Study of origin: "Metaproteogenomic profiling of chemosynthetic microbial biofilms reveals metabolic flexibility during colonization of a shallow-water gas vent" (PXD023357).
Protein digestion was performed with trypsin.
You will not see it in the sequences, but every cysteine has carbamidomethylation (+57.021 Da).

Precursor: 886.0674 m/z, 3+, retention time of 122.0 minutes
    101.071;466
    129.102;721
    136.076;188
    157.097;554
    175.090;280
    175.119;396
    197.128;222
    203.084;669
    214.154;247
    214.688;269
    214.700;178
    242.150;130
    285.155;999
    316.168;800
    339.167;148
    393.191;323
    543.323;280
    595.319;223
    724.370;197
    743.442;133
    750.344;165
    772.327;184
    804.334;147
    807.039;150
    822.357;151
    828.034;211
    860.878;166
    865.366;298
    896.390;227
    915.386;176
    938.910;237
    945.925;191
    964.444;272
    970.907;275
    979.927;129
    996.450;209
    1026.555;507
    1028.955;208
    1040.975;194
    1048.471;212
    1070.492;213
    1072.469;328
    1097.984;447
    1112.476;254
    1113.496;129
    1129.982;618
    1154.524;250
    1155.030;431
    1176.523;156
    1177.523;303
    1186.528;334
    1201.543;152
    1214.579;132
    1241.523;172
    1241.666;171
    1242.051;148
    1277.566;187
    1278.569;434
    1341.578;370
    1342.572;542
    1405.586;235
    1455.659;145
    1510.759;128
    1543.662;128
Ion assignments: imm Q (101.071); a2 (129.102); imm Y (136.076); b2 (157.097); y1 (175.119); b3 (285.155); y5 (595.319); y14++ (822.357); y15++ (915.386); y16-NH3++ (970.907); y17++ (1028.955); y9 (1070.492); y18++ (1072.469); y19-CH4SO++ (1097.984); y19++ (1129.982); y20-CH4SO++ (1154.524); y20-CH4SO++ isotope (1155.030); y20-H2O++ (1177.523); y20++ (1186.528); y10 (1201.543); y21-NH3++ (1242.051); y12 (1405.586); b13 (1455.659)
Best hit: GVQLN(+0.98)SVQWTHGM(+15.99)MSCVEYTGVR, probability 95%
Modified residues: deamidation on N5 and oxidation on M13
Calculated monoisotopic mass: 2655.1880 Da
Precursor mass error: -2.9 ppm
Explained intensity: 44%
Measured neutral mass: 2655.180 Da
Order not fixed by the main ion series: G1-V2, V7-Q8, T10-H11, G12-M13, S15-E18, Y19-V22